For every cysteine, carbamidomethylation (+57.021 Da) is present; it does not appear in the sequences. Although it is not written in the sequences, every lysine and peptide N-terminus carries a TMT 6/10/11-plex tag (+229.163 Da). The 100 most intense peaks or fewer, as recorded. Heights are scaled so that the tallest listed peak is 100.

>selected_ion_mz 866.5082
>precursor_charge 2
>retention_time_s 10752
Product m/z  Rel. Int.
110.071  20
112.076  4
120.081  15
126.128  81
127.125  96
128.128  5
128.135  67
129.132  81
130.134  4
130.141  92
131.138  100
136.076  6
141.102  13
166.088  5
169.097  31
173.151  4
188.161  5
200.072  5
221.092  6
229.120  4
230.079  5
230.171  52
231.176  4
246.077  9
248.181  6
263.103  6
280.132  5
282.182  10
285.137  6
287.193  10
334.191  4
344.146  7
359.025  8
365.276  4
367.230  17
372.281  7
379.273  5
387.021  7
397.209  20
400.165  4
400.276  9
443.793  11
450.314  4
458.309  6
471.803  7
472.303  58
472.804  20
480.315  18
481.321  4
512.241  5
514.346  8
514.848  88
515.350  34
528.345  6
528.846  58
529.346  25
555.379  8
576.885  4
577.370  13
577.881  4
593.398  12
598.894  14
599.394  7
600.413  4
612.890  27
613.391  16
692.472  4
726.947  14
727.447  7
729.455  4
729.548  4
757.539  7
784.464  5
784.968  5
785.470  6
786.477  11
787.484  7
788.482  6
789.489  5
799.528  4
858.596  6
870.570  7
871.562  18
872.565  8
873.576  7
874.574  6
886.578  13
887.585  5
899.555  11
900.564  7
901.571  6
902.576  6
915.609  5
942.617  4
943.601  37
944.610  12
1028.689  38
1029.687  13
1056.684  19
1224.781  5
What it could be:
1. GLKEGIPALDNF (prob. 99%)
Modifications: only the fixed ones
Monoisotopic mass: 1730.9973 Da
Precursor mass error: +2.6 ppm
Backbone bonds with an ion: 10 of 11
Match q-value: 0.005
Taxon: Mus musculus
Measured neutral mass: 1731.002 Da
Residues whose order the peaks leave open: L9-D10
Peak labels:
* 166.088 = y1 +F
* 280.132 = y2 +N
* 287.193 = b1 +G
* 400.276 = b2 +L
* 757.539 = b3 +K
* 886.578 = b4 +E
* 943.601 = b5 +G
* 1056.684 = b6 +I
* 528.846 = b6^2
* 577.370 = b7^2 +P
* 1224.781 = b8 +A
* 612.890 = b8^2
* 726.947 = b10^2 +LD
* 263.103 = y2-NH3
* 372.281 = a2
* 729.548 = a3
* 915.609 = a5
* 1028.689 = a6
* 282.182 = internal IPA
* 397.209 = internal EGIP
* 120.081 = immonium F
* 230.171 = intact tag
* 126.128 = reporter
* 127.125 = reporter
* 128.128 = reporter
* 128.135 = reporter
* 129.132 = reporter
* 130.134 = reporter
* 130.141 = reporter
* 131.138 = reporter
* 231.176 = intact tag isotope
* 529.346 = b6^2 isotope
* 613.391 = b8^2 isotope
* 727.447 = b10^2 isotope
* 887.585 = b4 isotope
* 944.610 = b5 isotope
* 1029.687 = a6 isotope

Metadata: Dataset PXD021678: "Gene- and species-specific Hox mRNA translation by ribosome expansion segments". The biological material was derived from Mus musculus. Sample details: strain: C3H/10T1/2; material: cell lysate; extract: 4xS1m aptamer RNA pulldown, RNase A eluate. The digestion used trypsin. Instrument: LTQ Orbitrap Elite (fragmentation by HCD).